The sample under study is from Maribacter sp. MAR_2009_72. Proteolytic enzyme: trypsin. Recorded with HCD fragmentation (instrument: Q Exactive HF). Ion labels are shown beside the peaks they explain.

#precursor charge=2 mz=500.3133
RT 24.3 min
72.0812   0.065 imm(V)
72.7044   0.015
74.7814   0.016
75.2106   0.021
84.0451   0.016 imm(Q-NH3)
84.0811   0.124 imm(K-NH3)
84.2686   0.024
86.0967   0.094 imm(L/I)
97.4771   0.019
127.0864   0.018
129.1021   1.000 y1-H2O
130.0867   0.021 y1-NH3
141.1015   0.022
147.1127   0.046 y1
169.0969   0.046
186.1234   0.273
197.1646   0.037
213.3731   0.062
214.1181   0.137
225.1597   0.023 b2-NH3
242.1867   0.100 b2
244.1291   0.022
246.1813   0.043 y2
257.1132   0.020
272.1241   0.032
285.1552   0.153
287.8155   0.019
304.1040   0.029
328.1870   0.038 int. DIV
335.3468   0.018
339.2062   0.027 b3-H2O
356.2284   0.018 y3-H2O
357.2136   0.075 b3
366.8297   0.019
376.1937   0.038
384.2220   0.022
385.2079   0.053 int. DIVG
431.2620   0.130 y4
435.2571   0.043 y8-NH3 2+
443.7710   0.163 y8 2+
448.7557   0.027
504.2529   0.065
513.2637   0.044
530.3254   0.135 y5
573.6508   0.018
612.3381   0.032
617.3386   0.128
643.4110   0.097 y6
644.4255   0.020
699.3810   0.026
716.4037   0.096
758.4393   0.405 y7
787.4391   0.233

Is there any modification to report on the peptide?
No, none to report.

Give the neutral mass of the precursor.
The calculation (m/z − 1.00728) × 2 returns 998.612 Da.

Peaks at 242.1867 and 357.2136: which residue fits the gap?
The match is aspartate (D): gap 115.0269, residue mass 115.0269.

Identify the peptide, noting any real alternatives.
1. LKDIVGQVK (confidence 99%)
Looks chimeric with: NVAVLQSNR (2+), giving 214.1181 is b2; 285.1552 is b3; 376.1937 is y3; 384.2220 is b4; 504.2529 is y4; 617.3386 is y5; 716.4037 is y6; 787.4391 is y7